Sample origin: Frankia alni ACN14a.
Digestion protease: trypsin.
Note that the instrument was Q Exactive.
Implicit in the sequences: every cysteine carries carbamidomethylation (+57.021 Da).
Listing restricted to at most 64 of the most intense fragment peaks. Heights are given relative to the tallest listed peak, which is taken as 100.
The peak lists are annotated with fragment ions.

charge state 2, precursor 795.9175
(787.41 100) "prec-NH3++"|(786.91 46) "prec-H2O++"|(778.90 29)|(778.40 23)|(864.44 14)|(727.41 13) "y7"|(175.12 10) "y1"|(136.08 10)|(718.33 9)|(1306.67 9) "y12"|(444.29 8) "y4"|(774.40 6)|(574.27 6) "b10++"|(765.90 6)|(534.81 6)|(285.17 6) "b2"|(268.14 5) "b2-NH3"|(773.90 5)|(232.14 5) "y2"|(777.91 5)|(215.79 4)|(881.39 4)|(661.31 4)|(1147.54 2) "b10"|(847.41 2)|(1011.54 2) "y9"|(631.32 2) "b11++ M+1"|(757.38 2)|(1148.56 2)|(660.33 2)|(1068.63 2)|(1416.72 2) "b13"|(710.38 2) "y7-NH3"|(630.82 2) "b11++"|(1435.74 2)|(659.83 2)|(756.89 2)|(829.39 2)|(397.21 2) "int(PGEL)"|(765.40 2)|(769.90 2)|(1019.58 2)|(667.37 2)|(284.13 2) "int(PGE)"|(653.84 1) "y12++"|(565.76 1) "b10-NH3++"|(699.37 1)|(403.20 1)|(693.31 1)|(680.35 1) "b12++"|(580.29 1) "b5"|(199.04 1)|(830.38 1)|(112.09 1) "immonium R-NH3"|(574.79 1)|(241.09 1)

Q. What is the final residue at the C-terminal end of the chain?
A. The residue is arginine (R).

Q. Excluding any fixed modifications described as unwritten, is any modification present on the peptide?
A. No, nothing to report.

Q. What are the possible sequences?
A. QRGTHFHPGELVGR, probability 99%

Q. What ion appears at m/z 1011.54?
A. Identity of m/z 1011.54: y9 - the last 9 residues (FHPGELVGR), charge 1+.

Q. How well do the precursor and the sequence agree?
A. Since the calculated m/z is 795.9160, the error works out to +1.8 ppm.